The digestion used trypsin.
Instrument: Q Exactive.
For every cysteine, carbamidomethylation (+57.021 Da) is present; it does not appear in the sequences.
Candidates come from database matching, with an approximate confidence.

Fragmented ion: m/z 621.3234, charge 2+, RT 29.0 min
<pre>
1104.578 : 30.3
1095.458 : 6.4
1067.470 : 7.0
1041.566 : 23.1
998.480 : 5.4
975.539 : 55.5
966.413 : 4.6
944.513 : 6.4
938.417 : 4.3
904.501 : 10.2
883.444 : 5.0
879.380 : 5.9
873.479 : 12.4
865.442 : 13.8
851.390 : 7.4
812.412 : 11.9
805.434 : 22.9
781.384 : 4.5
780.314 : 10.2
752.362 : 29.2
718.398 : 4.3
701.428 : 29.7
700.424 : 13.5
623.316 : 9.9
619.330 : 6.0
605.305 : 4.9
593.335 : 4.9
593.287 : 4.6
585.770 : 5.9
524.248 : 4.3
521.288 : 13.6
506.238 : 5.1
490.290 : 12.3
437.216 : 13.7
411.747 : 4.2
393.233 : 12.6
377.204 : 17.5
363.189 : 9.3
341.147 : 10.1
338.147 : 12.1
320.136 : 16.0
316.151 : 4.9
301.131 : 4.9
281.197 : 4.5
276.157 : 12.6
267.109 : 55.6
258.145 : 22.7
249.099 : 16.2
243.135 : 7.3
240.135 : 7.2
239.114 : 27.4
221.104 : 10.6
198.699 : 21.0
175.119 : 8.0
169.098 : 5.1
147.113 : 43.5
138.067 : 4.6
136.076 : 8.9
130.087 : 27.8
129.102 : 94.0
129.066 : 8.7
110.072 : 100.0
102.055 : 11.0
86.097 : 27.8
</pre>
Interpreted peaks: 147.113 [y(1)], 276.157 [y(2)], 377.204 [y(3)], 490.290 [y(4)], 619.330 [y(5)], 718.398 [y(6)], 805.434 [y(7)], 904.501 [y(8)], 975.539 [y(9)], 1104.578 [y(10)], 267.109 [b(2)], 338.147 [b(3)], 437.216 [b(4)], 524.248 [b(5)], 623.316 [b(6)], 752.362 [b(7)], 865.442 [b(8)], 129.102 [y(1)-18], 130.087 [y(1)-17], 258.145 [y(2)-18], 249.099 [b(2)-18], 320.136 [b(3)-18], 506.238 [b(5)-18], 605.305 [b(6)-18], 239.114 [a(2)], 243.135 [internal EL], 316.151 [internal SVE], 86.097 [immonium L/I], 102.055 [immonium E], 110.072 [immonium H]
Plausible peptides:
#1 HEAVSVELTEK, probability 99%
Mods: none | Formula: C53H88N14O20 | Calculated mass: 1240.6299 Da | Matched intensity: 70% | Bonds covered: 10 of 10 | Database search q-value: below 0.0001